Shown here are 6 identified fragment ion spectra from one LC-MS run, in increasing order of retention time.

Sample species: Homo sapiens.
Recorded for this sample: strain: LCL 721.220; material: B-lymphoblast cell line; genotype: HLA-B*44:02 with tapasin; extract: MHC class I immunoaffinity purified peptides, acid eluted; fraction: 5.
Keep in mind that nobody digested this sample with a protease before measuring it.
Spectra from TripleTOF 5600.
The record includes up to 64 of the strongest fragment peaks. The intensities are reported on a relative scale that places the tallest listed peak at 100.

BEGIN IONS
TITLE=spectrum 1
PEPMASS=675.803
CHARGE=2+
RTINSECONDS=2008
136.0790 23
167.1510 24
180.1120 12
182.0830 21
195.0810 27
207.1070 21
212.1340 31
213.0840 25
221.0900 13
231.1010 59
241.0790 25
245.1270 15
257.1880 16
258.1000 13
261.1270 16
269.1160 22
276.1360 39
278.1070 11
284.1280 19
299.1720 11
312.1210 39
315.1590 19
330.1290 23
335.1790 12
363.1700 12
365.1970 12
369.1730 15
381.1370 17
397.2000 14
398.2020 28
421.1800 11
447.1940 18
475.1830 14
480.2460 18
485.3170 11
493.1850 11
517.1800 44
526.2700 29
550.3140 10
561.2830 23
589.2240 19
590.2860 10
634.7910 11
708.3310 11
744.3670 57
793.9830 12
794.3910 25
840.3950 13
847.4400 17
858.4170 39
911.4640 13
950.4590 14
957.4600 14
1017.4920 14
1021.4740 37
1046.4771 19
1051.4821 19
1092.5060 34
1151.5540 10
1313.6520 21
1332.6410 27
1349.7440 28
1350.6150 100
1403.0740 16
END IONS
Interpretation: EEAYNSLM[Oxidation]KSY, probability 99%
Matched intensity: 33%
Taxon: Homo sapiens
Observed mass: 1349.591 Da
Order not shown by the fragments: S6-K9
Matched peaks:
231.1010	a2
744.3670	y6
858.4170	y7
312.1210	b3-H2O
1021.4740	y8
1092.5060	y9
241.0790	b2-H2O
330.1290	b3
136.0790	Imm-Y
269.1160	y2
182.0830	y1
589.2240	b5-H2O
480.2460	y4-CH4SO
475.1830	b4-H2O
840.3950	y7-H2O
363.1700	M[Oxidation]KS internal
493.1850	b4

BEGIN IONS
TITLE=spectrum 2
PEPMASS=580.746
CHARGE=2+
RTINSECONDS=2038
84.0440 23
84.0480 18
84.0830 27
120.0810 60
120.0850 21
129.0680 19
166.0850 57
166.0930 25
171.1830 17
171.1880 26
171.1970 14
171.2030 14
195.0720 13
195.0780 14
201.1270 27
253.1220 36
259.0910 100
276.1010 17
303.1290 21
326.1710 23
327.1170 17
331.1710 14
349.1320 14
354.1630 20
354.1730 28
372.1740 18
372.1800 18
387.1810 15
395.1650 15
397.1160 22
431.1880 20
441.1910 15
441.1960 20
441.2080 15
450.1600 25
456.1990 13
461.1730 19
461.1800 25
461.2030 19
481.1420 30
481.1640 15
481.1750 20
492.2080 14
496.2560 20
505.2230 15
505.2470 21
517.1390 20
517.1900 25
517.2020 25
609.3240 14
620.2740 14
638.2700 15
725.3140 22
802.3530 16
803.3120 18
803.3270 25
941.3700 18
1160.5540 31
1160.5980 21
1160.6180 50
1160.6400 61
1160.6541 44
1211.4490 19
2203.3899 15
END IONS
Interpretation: EELSSQM[Oxidation]SSF, probability 90%
Matched intensity: 27%
Taxon: Homo sapiens
Observed mass: 1159.477 Da
Order not shown by the fragments: S4-S8
Matched peaks:
259.0910	b2
120.0810	Imm-F
166.0850	y1
253.1220	y2
803.3270	b7-H2O
84.0440	Imm-E-H2O
725.3140	y7-CH4SO
303.1290	SSQ internal
441.1960	b4-H2O
354.1630	b3-H2O
372.1740	b3

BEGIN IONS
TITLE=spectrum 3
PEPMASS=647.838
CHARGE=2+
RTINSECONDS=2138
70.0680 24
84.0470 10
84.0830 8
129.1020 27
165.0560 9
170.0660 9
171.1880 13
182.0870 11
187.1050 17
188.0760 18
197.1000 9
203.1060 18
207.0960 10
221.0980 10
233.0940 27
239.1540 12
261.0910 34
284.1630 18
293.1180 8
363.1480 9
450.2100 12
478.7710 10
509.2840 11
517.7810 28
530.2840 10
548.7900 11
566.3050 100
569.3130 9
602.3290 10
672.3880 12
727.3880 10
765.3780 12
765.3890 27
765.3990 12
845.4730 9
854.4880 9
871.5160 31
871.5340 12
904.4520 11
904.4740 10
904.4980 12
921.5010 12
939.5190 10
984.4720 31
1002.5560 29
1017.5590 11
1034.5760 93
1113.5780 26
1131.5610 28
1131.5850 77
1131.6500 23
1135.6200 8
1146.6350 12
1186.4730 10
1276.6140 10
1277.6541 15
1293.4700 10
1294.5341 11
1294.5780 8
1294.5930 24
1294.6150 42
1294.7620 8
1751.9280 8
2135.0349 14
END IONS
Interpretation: MELRGLQREY, probability 90%
Matched intensity: 26%
Taxon: Homo sapiens
Observed mass: 1293.661 Da
Order not shown by the fragments: M1-E2, G5-E9
Matched peaks:
1034.5760	y8
261.0910	b2
517.7810	y8++
765.3890	y6
233.0940	a2
1113.5780	b9
921.5010	y7
509.2840	y8-NH3++
548.7900	b9-NH3++
1017.5590	y8-NH3
530.2840	b4
904.4740	y7-NH3
293.1180	y2-H2O

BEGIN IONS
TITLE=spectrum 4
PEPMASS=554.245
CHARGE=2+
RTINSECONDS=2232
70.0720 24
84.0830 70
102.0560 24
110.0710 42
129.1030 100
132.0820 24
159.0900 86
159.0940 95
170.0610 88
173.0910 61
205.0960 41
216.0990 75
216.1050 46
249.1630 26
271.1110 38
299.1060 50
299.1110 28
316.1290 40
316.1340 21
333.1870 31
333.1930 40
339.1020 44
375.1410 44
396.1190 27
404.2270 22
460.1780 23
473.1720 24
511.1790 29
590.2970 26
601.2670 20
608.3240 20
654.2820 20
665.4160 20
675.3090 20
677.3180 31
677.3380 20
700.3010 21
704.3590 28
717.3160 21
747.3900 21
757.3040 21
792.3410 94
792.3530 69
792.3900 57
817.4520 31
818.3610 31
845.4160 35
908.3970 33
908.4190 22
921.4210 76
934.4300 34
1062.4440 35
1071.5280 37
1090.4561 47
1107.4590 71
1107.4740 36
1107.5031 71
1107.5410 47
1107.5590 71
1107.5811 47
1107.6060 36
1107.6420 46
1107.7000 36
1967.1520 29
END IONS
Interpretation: WEDSAGEKW, probability 90%
Matched intensity: 15%
Taxon: Homo sapiens
Observed mass: 1106.475 Da
Order not shown by the fragments: W1-E2, A5-E7
Matched peaks:
159.0900	Imm-W
792.3530	y7
205.0960	y1
333.1930	y2
316.1290	b2
1107.4740	parent
677.3180	y6
590.2970	y5
102.0560	Imm-E

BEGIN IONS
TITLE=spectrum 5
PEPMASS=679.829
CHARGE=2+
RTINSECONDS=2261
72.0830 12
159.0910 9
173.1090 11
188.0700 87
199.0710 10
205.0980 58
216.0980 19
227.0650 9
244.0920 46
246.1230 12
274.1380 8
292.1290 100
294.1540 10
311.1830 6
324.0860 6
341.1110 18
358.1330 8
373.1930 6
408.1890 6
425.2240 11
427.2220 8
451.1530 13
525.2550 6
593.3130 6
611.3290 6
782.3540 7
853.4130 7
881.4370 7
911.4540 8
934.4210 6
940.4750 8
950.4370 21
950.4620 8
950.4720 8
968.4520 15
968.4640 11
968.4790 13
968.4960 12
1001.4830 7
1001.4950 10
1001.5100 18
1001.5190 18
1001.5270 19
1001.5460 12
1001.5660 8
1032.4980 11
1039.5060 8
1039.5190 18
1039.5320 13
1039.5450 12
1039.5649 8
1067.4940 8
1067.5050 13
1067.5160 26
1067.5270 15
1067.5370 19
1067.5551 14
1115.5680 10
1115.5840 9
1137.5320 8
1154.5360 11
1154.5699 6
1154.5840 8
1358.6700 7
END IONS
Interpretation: NENPGRNVSVSW, probability 99%
Matched intensity: 47%
Taxon: Homo sapiens
Observed mass: 1357.643 Da
Order not shown by the fragments: N1-E2, P4-N7
Matched peaks:
292.1290	y2
205.0980	y1
244.0920	b2
950.4370	b9-H2O
216.0980	a2
341.1110	b3-NH3
1001.5190	y9
1067.5270	b10
968.4520	b9
1039.5320	a10
72.0830	Imm-V
425.2240	NPGR internal
1115.5680	y10
227.0650	b2-NH3
159.0910	Imm-W
358.1330	b3
274.1380	SVS internal
1137.5320	b11-NH3
782.3540	b7
881.4370	b8
1154.5699	b11
311.1830	PGR internal
525.2550	b10-H2O++
611.3290	PGRNVS internal
373.1930	y3-H2O

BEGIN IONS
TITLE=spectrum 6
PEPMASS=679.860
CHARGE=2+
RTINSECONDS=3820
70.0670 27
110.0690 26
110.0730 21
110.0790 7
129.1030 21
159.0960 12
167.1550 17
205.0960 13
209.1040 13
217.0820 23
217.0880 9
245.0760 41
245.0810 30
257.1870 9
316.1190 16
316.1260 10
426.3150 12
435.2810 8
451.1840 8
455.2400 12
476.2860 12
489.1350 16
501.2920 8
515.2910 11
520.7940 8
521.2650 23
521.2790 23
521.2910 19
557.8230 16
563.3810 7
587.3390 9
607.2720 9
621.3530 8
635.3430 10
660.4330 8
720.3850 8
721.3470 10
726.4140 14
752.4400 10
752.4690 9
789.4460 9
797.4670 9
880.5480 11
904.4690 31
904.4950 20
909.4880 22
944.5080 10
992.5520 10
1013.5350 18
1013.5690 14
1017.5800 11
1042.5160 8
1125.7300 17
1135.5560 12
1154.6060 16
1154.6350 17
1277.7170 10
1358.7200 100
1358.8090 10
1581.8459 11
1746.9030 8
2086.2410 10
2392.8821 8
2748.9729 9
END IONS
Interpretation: DEAYKILAHLW, probability 99%
Matched intensity: 26%
Taxon: Homo sapiens
Observed mass: 1357.705 Da
Order not shown by the fragments: D1-E2, I6-A8
Matched peaks:
245.0760	b2
904.4690	b8
217.0820	a2
521.2650	b9++
110.0730	Imm-H
316.1190	b3
1154.6060	b10
557.8230	y9++
205.0960	y1
476.2860	AYKI internal
455.2400	y3
880.5480	y7
752.4400	y6
607.2720	b5